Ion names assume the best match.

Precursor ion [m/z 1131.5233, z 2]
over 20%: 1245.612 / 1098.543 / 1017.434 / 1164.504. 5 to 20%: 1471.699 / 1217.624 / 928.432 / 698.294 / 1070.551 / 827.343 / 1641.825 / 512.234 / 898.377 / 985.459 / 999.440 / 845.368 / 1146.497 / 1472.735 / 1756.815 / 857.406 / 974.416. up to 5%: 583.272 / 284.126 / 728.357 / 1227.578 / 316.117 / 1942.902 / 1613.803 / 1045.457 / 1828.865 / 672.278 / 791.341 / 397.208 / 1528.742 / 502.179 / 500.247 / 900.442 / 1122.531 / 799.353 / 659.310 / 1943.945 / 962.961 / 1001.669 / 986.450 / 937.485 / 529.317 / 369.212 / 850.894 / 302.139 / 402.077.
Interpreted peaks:
284.126: internal-PEG
302.139: y3-H2O
397.208: internal-PEGL
500.247: b4
512.234: internal-PEGLD
583.272: internal-PEGLDA
728.357: b6
791.341: y8
857.406: b7
900.442: a8
928.432: b8
962.961: b18-H2O^2+
985.459: b9
999.440: y10-H2O
1017.434: y10
1070.551: a10
1098.543: b10
1122.531: precursor-H2O^2+
1146.497: y11-H2O
1164.504: y11
1217.624: a11
1245.612: b11
1471.699: b13
1528.742: b14
1641.825: b15
1756.815: b16
1942.902: b18
Suggested sequence: DRVELDEAGIFPEGLDADEAT
Posterior probability: 99%
Elemental formula: C96H148N24O39
Mass error: -0.7 ppm
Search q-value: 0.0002
From protein: Serine/threonine protein kinase (MXAN_4479, Q1D3X5)
Residues: 362-382
Taxon: Myxococcus xanthus
Precursor neutral mass: 2261.032 Da
Order not shown by the fragments: D1-E4, L5-D6, P12-E13, A17-D18, E19-T21

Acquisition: Material from Myxococcus xanthus DK 1622 was analysed. Experimental condition: strain: DK1622 background; material: cells. Protein digestion was performed with trypsin. Acquisition details: instrument Orbitrap Exploris 480, fragmentation HCD.